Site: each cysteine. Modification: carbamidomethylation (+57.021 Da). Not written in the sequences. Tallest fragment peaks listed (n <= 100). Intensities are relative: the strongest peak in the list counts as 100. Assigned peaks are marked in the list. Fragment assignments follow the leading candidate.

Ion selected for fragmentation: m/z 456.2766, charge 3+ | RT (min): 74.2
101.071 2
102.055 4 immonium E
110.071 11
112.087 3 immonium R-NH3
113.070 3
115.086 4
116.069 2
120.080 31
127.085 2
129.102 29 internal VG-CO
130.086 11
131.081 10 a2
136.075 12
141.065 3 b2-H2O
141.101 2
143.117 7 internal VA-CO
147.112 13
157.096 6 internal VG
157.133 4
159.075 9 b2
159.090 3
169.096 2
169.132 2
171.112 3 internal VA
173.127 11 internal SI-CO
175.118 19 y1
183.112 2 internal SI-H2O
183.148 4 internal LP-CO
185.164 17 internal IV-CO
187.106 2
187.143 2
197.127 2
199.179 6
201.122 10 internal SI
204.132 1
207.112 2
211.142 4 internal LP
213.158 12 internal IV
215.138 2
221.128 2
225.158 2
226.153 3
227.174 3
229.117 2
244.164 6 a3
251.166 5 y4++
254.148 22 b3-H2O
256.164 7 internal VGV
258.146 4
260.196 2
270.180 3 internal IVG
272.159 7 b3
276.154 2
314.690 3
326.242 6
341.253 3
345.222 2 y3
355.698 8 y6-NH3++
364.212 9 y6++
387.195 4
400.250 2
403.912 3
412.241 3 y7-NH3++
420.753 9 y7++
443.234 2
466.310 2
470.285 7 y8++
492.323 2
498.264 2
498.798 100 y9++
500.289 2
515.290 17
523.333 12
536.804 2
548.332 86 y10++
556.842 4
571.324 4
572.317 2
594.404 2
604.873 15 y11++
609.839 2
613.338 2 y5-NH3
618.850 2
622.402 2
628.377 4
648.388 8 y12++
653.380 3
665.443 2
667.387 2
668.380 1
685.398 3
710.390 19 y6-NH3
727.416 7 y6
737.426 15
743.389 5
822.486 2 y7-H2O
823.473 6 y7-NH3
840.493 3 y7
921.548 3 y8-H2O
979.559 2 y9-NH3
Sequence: ASIVGVLPERVAR (high)
Mods: none | Intensity explained: 66% | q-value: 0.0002

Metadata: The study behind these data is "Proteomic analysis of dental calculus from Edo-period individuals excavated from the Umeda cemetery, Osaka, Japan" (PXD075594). Recorded for this sample: organism: Homo sapiens; material: dental calculus (archaeological). Proteolysis was carried out with trypsin. The instrument was Q Exactive Plus, and the fragmentation method was HCD.